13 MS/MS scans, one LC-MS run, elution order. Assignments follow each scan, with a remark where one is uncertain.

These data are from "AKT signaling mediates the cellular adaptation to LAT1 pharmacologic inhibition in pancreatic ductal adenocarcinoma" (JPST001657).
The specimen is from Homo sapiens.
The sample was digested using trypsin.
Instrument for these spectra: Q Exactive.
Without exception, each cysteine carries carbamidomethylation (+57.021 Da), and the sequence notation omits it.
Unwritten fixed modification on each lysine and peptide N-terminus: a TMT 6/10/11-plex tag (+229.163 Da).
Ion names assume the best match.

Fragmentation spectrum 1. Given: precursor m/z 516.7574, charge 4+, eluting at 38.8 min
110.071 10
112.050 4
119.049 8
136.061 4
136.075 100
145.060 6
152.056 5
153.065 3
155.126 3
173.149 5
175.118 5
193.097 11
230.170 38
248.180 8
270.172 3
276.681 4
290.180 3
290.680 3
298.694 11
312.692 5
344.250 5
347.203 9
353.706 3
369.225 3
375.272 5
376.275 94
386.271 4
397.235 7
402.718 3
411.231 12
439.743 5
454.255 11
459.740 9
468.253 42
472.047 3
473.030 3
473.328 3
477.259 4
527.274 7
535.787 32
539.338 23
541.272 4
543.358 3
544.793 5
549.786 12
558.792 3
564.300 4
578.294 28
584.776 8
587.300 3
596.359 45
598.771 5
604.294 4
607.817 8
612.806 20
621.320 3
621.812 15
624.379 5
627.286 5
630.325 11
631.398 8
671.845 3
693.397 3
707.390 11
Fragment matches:
376.275 → y1
539.338 → y2
270.172 → y2++
596.359 → y3
386.271 → b1
624.379 → b3
312.692 → b3++
598.771 → b8++
627.286 → b9++
707.390 → y4-NH3
693.397 → b4-H3PO4
347.203 → b4-H3PO4++
411.231 → b5-H3PO4++
439.743 → b6-H3PO4++
468.253 → b7-H3PO4++
549.786 → b8-H3PO4++
578.294 → b9-H3PO4++
621.812 → b10-H3PO4++
145.060 → internal GS
110.071 → Imm-H
136.075 → Imm-Y
230.170 → intact tag
Peptide: RTHS[+79.9663]QGGYGSQGYK [confident, 98%]

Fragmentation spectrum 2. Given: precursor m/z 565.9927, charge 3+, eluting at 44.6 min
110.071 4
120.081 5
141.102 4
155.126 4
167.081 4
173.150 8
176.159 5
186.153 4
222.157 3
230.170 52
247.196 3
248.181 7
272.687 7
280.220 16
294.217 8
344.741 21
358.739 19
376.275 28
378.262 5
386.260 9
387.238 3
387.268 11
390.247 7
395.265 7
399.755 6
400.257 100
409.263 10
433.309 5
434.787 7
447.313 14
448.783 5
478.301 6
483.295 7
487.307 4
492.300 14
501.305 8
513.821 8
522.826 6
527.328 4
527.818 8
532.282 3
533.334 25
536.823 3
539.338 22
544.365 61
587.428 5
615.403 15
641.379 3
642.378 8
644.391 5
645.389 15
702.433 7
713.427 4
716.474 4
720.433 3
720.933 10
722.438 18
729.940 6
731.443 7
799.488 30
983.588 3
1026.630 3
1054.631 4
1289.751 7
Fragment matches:
376.275 → y1
447.313 → y2
544.365 → y3
272.687 → y3++
615.403 → y4
702.433 → y5
799.488 → y6
587.428 → b1
294.217 → b1++
716.474 → b2
358.739 → b2++
400.257 → b3-H3PO4++
448.783 → b4-H3PO4++
983.588 → b5-H3PO4
492.300 → b5-H3PO4++
532.282 → b5-H2O++
1054.631 → b6-H3PO4
527.818 → b6-H3PO4++
533.334 → p-H3PO4+++
230.170 → intact tag
Peptide: KET[+79.9663]PSAPAK [confident, 99%]

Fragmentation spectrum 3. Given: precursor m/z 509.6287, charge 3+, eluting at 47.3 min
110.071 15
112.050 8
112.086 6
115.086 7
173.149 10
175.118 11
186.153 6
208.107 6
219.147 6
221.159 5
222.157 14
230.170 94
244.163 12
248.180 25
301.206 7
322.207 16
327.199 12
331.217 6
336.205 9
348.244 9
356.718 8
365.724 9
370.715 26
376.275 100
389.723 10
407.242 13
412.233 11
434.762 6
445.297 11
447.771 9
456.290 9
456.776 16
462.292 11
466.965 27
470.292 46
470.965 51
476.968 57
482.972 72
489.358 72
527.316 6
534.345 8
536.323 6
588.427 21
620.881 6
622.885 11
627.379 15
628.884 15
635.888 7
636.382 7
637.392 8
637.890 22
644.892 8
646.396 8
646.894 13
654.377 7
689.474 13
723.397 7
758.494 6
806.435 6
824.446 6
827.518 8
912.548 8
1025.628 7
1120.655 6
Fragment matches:
376.275 → y1
489.358 → y2
588.427 → y3
689.474 → y4
331.217 → b1
244.163 → b2++
336.205 → b4++
758.494 → y5-H3PO4
470.292 → b2-NH3
654.377 → b4-NH3
327.199 → b4-H2O++
370.715 → b5-H3PO4++
527.316 → b8-H3PO4++
476.968 → p-H3PO4+++
112.086 → Imm-R-NH3
230.170 → intact tag
Peptide: TRPSS[+79.9663]TVIK [possible, 60%] or TRPS[+79.9663]STVIK [unlikely, 35%]
Too few site-determining ions to place the modification firmly.

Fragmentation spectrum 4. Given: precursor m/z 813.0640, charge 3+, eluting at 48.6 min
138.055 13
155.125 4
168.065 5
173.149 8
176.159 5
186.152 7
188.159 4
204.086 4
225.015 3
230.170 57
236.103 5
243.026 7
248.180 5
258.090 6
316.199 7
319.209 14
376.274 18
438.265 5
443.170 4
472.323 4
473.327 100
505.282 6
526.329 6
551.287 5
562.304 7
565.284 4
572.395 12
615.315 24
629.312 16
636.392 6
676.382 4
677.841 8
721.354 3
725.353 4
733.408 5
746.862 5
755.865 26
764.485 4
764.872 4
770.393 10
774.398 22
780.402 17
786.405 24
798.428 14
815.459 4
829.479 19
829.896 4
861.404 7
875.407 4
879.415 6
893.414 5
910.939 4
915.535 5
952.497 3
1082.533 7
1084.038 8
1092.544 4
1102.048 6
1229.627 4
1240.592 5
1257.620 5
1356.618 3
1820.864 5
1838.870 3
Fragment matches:
376.274 → y1
473.327 → y2
572.395 → y3
829.479 → y5
505.282 → b3
562.304 → b4
815.459 → b6
565.284 → b9++
1257.620 → b10
629.312 → b10++
677.841 → b11++
721.354 → b12++
798.428 → b6-NH3
952.497 → b8-NH3
1240.592 → b10-NH3
755.865 → b13-H3PO4++
1229.627 → a10
780.402 → p-H3PO4+++
258.090 → internal PC
443.170 → internal PGCQ
230.170 → intact tag
Peptide: STSGPRPGCQPSS[+79.9663]PCVPK [probable, 95%]

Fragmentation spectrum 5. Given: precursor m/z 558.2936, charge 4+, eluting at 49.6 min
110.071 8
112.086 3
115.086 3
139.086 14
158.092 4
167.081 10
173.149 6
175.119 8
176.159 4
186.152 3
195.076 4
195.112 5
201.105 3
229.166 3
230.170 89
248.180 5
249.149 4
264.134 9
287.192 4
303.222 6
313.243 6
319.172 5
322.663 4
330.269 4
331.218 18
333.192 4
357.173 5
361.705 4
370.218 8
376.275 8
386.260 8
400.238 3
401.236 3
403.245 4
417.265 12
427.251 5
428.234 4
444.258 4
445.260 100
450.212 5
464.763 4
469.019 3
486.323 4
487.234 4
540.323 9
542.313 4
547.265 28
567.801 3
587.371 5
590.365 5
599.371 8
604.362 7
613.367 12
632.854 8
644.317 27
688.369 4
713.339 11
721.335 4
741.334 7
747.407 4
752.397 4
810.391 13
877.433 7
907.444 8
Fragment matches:
175.119 → y1
319.172 → y3
450.212 → y4
547.265 → y5
644.317 → y6
322.663 → y6++
331.218 → b1
445.260 → b2
542.313 → b3
613.367 → b7++
158.092 → y1-NH3
713.339 → y7-H3PO4
357.173 → y7-H3PO4++
810.391 → y8-H3PO4
907.444 → y9-H3PO4
632.854 → y10-H3PO4++
747.407 → y12-H3PO4++
427.251 → b2-H2O
428.234 → b2-NH3
604.362 → b7-H2O++
303.222 → a1
417.265 → a2
195.112 → internal PP
486.323 → internal QK
587.371 → internal TQK
112.086 → Imm-R-NH3
230.170 → intact tag
Peptide: TNPPTQKPPS[+79.9663]PPMSGR [confident, 99%]

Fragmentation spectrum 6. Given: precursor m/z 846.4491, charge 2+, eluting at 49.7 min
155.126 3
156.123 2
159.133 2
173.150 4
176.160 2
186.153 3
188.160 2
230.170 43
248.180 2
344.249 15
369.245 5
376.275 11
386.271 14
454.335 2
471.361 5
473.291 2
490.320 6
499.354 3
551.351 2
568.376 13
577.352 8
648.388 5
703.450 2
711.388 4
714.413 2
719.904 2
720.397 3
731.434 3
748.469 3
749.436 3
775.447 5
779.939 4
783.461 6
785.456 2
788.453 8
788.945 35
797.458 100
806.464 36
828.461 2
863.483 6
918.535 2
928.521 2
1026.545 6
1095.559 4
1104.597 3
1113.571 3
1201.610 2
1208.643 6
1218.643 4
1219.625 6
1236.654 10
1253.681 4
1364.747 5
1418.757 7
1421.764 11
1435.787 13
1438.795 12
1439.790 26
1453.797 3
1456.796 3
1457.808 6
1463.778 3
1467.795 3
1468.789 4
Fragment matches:
376.275 → y1
490.320 → y2
577.352 → y3
648.388 → y4
749.436 → y5
863.483 → y6
1026.545 → y7
386.271 → b1
499.354 → b2
473.291 → y2-NH3
1095.559 → y8-H3PO4
1208.643 → y9-H3PO4
568.376 → b3-H3PO4
731.434 → b4-H3PO4
1104.597 → b8-H3PO4
1218.643 → b9-H3PO4
471.361 → a2
797.458 → p-H3PO4++
230.170 → intact tag
Peptide: RLS[+79.9663]YNTASNK [confident, 99%]

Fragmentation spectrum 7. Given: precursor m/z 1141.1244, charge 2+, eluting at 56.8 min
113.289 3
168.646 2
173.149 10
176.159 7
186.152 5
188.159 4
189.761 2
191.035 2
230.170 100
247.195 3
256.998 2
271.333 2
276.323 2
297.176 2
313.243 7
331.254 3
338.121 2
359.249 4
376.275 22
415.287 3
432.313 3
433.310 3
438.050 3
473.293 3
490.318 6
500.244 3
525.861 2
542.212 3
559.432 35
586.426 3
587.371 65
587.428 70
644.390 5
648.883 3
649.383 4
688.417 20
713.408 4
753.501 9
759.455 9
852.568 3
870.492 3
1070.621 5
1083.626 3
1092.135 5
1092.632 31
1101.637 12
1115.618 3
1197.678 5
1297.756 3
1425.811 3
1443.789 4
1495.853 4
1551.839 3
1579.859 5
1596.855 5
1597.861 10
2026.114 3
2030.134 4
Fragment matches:
376.275 → y1
490.318 → y2
587.371 → y3
688.417 → y4
759.455 → y5
1115.618 → y8
587.428 → b1
359.249 → y1-NH3
473.293 → y2-NH3
870.492 → y6-NH3
1596.855 → y13-H3PO4
753.501 → b3-H3PO4
852.568 → b4-H3PO4
1197.678 → b7-H3PO4
648.883 → b8-H3PO4++
1495.853 → b10-H3PO4
559.432 → a1
1092.135 → p-H3PO4++
230.170 → intact tag
649.383 → b8-H3PO4++ 13C
1597.861 → y13-H3PO4 13C
Peptide: KPS[+79.9663]VSEEVQATPNK [likely, 80%] or KPSVS[+79.9663]EEVQATPNK [unlikely, 20%]
Too few site-determining ions to place the modification firmly.

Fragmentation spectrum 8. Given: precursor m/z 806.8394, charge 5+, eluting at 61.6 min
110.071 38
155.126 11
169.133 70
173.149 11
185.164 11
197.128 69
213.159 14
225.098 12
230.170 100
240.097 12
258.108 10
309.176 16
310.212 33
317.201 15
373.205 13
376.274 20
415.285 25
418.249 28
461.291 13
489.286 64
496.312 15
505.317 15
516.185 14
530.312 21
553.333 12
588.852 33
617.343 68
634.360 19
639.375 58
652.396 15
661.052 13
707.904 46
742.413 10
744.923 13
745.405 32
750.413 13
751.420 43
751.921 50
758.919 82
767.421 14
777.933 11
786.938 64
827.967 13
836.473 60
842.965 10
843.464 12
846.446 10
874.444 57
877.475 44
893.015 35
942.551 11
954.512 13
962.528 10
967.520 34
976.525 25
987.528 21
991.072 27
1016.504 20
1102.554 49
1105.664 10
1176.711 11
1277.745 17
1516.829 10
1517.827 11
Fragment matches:
376.274 → y1
505.317 → y2
634.360 → y3
496.312 → y4++
1105.664 → y5
553.333 → y5++
588.852 → y6++
1277.745 → y7
639.375 → y7++
707.904 → y8++
751.420 → y9++
786.938 → y10++
836.473 → y11++
893.015 → y12++
942.551 → y13++
991.072 → y14++
661.052 → y14+++
317.201 → b1
418.249 → b2
489.286 → b3
617.343 → b4
745.405 → b5
874.444 → b6
987.528 → b7
1102.554 → b8
1516.829 → b10
758.919 → b10++
842.965 → b12++
742.413 → y9-H2O++
777.933 → y10-H2O++
827.967 → y11-NH3++
750.413 → b10-NH3++
877.475 → b13-H3PO4++
976.525 → b15-H3PO4++
1016.504 → b15-H2O++
461.291 → a3
846.446 → a6
169.133 → internal PV-CO
185.164 → internal VI-CO
197.128 → internal PV
213.159 → internal VI
225.098 → internal SH
240.097 → internal QE-H2O
258.108 → internal QE
310.212 → internal PVI
415.285 → internal GK
530.312 → internal DGK
110.071 → Imm-H
230.170 → intact tag
751.921 → y9++ 13C
843.464 → b12++ 13C
1517.827 → b10 13C
Peptide: STAQQELDGKPAS[+79.9663]PTPVIVASHTANKEEK [probable, 90%] or STAQQELDGKPASPT[+79.9663]PVIVASHTANKEEK [unlikely, 5%]
Too few site-determining ions to place the modification firmly.

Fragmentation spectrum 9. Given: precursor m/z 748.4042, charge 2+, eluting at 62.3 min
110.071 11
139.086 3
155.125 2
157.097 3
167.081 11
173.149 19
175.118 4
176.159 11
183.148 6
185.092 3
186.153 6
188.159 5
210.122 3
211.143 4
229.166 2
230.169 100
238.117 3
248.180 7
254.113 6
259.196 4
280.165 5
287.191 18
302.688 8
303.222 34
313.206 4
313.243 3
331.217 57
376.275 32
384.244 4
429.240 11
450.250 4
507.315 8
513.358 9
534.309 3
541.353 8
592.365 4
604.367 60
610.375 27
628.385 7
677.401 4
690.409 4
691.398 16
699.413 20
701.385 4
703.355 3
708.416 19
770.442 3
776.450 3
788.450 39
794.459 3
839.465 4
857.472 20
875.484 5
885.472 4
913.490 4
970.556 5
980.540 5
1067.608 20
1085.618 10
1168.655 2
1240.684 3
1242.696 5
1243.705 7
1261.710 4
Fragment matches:
376.275 → y1
507.315 → y2
604.367 → y3
691.398 → y4
788.450 → y5
331.217 → b1
541.353 → b3
770.442 → y5-H2O
857.472 → y6-H3PO4
429.240 → y6-H3PO4++
970.556 → y7-H3PO4
1067.608 → y8-H3PO4
534.309 → y8-H3PO4++
610.375 → b4-H3PO4
794.459 → b6-H3PO4
303.222 → a1
513.358 → a3
699.413 → p-H3PO4++
157.097 → internal PS-CO
167.081 → internal PS-H2O
183.148 → internal PL-CO
185.092 → internal PS
211.143 → internal PL
230.169 → intact tag
Peptide: TPLS[+79.9663]PSPMK [confident, 99%]

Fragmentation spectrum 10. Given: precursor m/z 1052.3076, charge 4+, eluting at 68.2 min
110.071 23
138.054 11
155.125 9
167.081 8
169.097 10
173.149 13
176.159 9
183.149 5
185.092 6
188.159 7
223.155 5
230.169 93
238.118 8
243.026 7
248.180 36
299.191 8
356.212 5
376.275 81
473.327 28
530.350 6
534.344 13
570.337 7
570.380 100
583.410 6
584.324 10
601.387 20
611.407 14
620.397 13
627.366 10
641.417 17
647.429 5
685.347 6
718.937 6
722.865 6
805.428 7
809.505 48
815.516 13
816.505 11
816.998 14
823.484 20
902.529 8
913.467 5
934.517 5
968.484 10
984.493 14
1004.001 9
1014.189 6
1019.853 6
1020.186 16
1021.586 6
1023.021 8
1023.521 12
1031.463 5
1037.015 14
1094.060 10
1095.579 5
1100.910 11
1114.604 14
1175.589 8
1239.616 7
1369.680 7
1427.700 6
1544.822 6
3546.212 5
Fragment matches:
376.275 → y1
473.327 → y2
570.380 → y3
641.417 → y4
809.505 → y6
1021.586 → y8
356.212 → b2-H3PO4
584.324 → b4-H3PO4
984.493 → b7-H3PO4
1369.680 → b11-H3PO4
685.347 → b11-H3PO4++
968.484 → b17-H3PO4++
1037.015 → b18-H3PO4++
169.097 → internal PA
611.407 → internal PVGK
627.366 → internal GKPD
823.484 → internal PVGKPD
110.071 → Imm-H
230.169 → intact tag
Peptide: GS[+79.9663]IDREDGSLQGPIGNQHIYQPVGKPDPAAPPK [probable, 90%]

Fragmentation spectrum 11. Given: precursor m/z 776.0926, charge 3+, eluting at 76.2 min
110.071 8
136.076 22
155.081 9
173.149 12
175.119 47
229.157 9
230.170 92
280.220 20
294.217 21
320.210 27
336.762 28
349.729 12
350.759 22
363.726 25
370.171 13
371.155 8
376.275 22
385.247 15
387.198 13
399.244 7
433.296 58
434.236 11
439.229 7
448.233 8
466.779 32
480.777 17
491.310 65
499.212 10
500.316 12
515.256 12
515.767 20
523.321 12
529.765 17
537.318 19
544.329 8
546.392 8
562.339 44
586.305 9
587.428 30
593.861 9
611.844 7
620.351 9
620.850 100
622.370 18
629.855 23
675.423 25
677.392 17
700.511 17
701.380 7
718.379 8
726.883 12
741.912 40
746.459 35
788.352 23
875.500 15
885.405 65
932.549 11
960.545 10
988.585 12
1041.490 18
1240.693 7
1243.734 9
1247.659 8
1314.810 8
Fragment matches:
376.275 → y1
433.296 → y2
562.339 → y3
675.423 → y4
746.459 → y5
875.500 → y6
988.585 → y7
1247.659 → y10
587.428 → b1
294.217 → b1++
700.511 → b2
350.759 → b2++
544.329 → y3-H2O
491.310 → b5-H3PO4++
1240.693 → b8-H3PO4
620.850 → b8-H3PO4++
677.392 → b9-H3PO4++
741.912 → b10-H3PO4++
230.170 → intact tag
Peptide: KLPS[+79.9663]DSGDLEALEGK [probable, 85%] or KLPSDS[+79.9663]GDLEALEGK [unlikely, 15%]
Too few site-determining ions to place the modification firmly.

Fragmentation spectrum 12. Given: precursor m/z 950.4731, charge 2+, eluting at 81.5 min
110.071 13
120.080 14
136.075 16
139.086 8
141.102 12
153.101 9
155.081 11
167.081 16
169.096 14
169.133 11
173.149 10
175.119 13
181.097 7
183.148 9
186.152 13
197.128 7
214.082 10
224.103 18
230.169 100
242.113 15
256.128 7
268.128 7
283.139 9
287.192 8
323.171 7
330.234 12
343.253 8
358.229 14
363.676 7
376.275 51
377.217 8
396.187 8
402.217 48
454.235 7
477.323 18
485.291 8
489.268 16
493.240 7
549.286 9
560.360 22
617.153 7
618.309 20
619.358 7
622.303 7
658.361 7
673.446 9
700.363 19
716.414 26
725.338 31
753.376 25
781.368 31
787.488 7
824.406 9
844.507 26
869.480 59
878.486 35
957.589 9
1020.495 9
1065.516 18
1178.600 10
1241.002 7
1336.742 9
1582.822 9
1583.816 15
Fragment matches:
376.275 → y1
477.323 → y2
287.192 → b1
402.217 → b2
549.286 → b3
560.360 → y3-CH4SO
673.446 → y4-CH4SO
787.488 → y5-CH4SO
844.507 → y6-CH4SO
957.589 → y7-CH4SO
618.309 → b4-H3PO4
781.368 → b5-H3PO4
1065.516 → b8-H3PO4
1178.600 → b9-H3PO4
120.080 → Imm-F
136.075 → Imm-Y
230.169 → intact tag
Peptide: GDFS[+79.9663]YIGNLM[+15.9949]TK [confident, 98%]

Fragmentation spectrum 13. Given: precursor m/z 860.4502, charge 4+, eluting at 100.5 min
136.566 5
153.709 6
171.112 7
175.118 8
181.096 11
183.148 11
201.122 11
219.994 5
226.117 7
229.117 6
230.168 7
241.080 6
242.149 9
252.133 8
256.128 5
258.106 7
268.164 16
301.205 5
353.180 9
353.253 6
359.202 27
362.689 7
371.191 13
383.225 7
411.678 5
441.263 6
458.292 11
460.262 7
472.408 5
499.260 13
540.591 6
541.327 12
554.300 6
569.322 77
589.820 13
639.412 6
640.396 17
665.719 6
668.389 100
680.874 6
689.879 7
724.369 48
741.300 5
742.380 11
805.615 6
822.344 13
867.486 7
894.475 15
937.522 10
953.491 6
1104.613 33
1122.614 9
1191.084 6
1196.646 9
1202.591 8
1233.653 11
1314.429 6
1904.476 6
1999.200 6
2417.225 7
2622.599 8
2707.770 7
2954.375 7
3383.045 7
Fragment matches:
175.118 → y1
359.202 → y3
822.344 → y7
411.678 → y7++
1202.591 → y11
441.263 → b3
569.322 → b4
668.389 → b5
937.522 → b8
1196.646 → b11
499.260 → y5-H3PO4
724.369 → y7-H3PO4
362.689 → y7-H3PO4++
894.475 → y9-H3PO4
1104.613 → y11-H3PO4
1233.653 → y12-H3PO4
541.327 → a4
640.396 → a5
171.112 → internal LG
201.122 → internal LS
226.117 → internal PQ
229.117 → internal EV
242.149 → internal LQ
258.106 → internal QE
268.164 → internal PLG
353.180 → internal ELQ-H2O
371.191 → internal ELQ
230.168 → intact tag
Peptide: GPGQVPTATSALSLELQEVEPLGLPQAS[+79.9663]PSR [probable, 90%]